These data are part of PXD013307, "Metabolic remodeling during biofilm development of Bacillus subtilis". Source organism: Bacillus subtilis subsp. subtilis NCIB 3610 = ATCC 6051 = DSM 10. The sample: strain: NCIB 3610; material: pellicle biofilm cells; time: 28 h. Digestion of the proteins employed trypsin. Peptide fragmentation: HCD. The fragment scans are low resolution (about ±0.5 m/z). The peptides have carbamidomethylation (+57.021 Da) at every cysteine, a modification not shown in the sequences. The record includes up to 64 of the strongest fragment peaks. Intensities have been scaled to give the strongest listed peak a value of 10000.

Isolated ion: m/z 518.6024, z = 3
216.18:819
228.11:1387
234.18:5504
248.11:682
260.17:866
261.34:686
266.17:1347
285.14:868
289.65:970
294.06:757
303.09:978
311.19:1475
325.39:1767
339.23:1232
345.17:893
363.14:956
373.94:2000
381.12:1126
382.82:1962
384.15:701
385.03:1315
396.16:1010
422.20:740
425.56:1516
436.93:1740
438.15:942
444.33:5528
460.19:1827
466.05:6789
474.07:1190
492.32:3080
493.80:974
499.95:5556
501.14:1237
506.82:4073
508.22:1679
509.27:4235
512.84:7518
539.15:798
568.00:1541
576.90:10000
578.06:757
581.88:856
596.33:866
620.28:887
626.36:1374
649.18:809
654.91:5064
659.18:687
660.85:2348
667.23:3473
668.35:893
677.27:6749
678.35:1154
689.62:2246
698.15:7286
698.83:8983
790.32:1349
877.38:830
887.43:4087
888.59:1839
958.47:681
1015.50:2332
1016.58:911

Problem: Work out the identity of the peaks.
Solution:
  234.18 y2
  363.14 y3
  492.32 y4
  620.28 y5
  677.27 y6
  790.32 y7
  887.43 y8
  444.33 y8++
  958.47 y9
  1015.50 y10
  508.22 y10++
  576.90 y11++
  626.36 y12++
  654.91 y13++
  698.83 y14++
  466.05 y14+++
  303.09 b4
  539.15 b6
  667.23 b8
  382.82 b9++
  877.38 b10
  660.85 b14++
  345.17 y3-H2O
  659.18 y6-H2O
  228.11 b3-H2O
  285.14 b4-H2O
  384.15 b5-H2O
  339.23 y6++ or y10+++
  596.33 b7 or b13++
  512.84 p-H2O+++
  668.35 b8 13C
  678.35 y6 13C
  888.59 y8 13C
  1016.58 y10 13C

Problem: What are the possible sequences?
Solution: GTSGVHGAPLGKEESK - 99%

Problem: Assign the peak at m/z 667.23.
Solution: It is b8 at m/z 667.23: the first 8 residues (GTSGVHGA), charge 1+.

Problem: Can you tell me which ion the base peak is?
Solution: The peak at m/z 576.90 is the ion y11++, which here means the last 11 residues (HGAPLGKEESK), charge 2+.

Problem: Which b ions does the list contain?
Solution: b4, b6, b8, b9, b10 and b14.

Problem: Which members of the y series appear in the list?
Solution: y2, y3, y4, y5, y6, y7, y8, y9, y10, y11, y12, y13 and y14.